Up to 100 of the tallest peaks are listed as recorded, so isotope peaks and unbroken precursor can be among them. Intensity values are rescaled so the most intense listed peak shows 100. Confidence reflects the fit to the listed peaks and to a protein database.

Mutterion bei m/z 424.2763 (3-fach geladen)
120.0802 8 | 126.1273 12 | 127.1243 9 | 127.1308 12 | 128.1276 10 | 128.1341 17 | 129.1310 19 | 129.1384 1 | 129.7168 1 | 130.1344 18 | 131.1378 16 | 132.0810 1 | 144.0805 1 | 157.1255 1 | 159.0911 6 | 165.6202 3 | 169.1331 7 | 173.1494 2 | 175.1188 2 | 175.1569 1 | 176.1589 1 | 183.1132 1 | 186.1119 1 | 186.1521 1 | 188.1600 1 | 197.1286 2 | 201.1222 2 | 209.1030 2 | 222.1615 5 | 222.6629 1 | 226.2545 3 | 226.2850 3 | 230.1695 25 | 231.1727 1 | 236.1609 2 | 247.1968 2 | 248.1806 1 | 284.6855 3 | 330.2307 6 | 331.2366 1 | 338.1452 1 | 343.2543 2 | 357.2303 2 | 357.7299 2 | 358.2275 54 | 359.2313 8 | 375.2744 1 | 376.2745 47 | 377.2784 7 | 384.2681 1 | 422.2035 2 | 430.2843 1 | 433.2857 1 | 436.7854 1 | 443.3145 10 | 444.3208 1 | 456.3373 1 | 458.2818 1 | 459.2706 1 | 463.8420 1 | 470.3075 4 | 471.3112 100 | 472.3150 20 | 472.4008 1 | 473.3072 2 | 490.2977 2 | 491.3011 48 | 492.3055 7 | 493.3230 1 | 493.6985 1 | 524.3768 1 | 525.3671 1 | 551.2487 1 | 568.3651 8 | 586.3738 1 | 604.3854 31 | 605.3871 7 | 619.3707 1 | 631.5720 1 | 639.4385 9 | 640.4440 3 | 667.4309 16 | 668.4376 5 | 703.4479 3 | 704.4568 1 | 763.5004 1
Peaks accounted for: 376.2745 = y1 +K[TMT6plex]; 491.3011 = y2 +D; 604.3854 = y3 +L; 703.4479 = y4 +V; 358.2275 = b1 +[TMT6plex]-Q; 471.3112 = b2 +L; 568.3651 = b3 +P; 667.4309 = b4 +V; 586.3738 = y3-H2O; 330.2307 = a1; 443.3145 = a2; 639.4385 = a4; 169.1331 = internal PV-CO; 197.1286 = internal PV; 230.1695 = tag ion; 126.1273 = reporter; 127.1243 = reporter; 127.1308 = reporter; 128.1276 = reporter; 128.1341 = reporter; 129.1310 = reporter; 129.1384 = reporter; 130.1344 = reporter; 131.1378 = reporter; 231.1727 = tag ion M+1; 331.2366 = a1 M+1; 359.2313 = b1 M+1; 377.2784 = y1 M+1; 444.3208 = a2 M+1; 472.3150 = b2 M+1; 492.3055 = y2 M+1; 605.3871 = y3 M+1; 640.4440 = a4 M+1; 668.4376 = b4 M+1; 704.4568 = y4 M+1
Assignment: [TMT6plex]-QLPVLDK[TMT6plex]
ID confidence: high
Mods: a TMT 6/10/11-plex tag on the N-terminus and a TMT 6/10/11-plex tag on K7 | Error: +0.7 ppm | Intensity explained: 86% | Backbone bonds with an ion: 6 of 6 | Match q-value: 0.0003 | Measured neutral mass: 1269.807 Da | Order not shown by the fragments: none

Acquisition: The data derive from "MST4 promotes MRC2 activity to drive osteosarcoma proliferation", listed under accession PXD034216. Organism(s): Homo sapiens. Sample details: strain: SaOS-2; material: osteosarcoma cells; tmt mix: MST4 overexpression and empty vector control, three replicates each. Digestion of the proteins employed trypsin. Acquisition: HCD on Orbitrap Fusion.